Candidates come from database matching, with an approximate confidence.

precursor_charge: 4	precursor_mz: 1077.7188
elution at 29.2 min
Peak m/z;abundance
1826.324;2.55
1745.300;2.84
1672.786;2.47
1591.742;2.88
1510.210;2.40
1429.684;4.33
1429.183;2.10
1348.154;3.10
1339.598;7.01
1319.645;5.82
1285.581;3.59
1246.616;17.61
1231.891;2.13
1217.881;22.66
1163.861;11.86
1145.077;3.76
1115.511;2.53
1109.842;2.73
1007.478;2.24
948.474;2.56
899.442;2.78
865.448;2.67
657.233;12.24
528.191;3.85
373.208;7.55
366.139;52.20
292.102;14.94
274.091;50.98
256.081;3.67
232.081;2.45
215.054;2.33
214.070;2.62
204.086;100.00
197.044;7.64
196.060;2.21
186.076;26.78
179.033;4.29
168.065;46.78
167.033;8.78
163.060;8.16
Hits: unknown
Neutral mass: 4306.846 Da

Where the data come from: Digestion of the proteins employed trypsin. The fragmentation method was HCD.